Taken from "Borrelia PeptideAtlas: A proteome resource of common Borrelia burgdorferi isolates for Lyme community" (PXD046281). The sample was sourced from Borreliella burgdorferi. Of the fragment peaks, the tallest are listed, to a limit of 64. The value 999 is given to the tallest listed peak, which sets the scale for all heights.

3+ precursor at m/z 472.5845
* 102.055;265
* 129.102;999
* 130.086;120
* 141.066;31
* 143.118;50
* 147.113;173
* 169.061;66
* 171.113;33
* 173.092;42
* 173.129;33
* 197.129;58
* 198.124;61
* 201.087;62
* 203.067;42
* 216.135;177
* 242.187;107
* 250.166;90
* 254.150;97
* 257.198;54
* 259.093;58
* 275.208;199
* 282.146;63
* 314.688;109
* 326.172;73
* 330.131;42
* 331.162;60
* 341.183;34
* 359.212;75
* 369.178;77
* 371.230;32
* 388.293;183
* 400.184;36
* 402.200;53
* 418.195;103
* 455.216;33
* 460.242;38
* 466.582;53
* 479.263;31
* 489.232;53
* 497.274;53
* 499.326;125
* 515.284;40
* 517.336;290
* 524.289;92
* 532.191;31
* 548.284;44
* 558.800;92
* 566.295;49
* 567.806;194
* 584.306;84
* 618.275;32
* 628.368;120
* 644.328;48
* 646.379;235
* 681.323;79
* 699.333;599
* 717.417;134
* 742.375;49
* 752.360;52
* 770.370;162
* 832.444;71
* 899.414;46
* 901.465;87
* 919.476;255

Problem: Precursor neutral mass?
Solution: Applying (m/z − 1.00728) × 3 yields 1414.732 Da.

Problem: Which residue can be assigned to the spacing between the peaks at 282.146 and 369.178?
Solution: The interval measures 87.032 and matches serine (S), residue mass 87.032.

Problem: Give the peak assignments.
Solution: 147.113 is y1 +K, 275.208 is y2 +K, 388.293 is y3 +L, 517.336 is y4 +E, 646.379 is y5 +E, 717.417 is y6 +A, 359.212 is y6^2, 832.444 is y7 +D, 919.476 is y8 +S, 460.242 is y8^2, 524.289 is y9^2 +K, 567.806 is y10^2 +S, 169.061 is b2 +(pyro)-EG, 282.146 is b3 +L, 369.178 is b4 +S, 497.274 is b5 +K, 584.306 is b6 +S, 699.333 is b7 +D, 770.370 is b8 +A, 899.414 is b9 +E, 129.102 is y1-H2O, 130.086 is y1-NH3, 257.198 is y2-H2O, 499.326 is y4-H2O, 250.166 is y4-H2O^2, 628.368 is y5-H2O, 314.688 is y5-H2O^2, 901.465 is y8-H2O, 515.284 is y9-H2O^2, 558.800 is y10-H2O^2, 479.263 is b5-H2O, 566.295 is b6-H2O, 681.323 is b7-H2O, 752.360 is b8-H2O, 141.066 is a2, 254.150 is a3, 341.183 is a4, 742.375 is a8, 466.582 is p-H2O^3, 143.118 is internal GL-CO, 171.113 is internal GL, 173.092 is internal AE-CO, 198.124 is internal SK-H2O, 201.087 is internal AE, 203.067 is internal SD, 216.135 is internal SK, 242.187 is internal LK, 259.093 is internal EE, 330.131 is internal AEE, 331.162 is internal KSD, 371.230 is internal ELK, 402.200 is internal KSDA, 418.195 is internal SKSD, 102.055 is imm(E)

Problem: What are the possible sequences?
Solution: (pyro)-EGLSKSDAEELKK (0.99)

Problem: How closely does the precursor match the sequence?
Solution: The mass error is +0.9 ppm, as the calculated m/z is 472.5841.

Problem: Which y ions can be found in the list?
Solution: y1, y2, y3, y4, y5, y6, y7, y8, y9 and y10.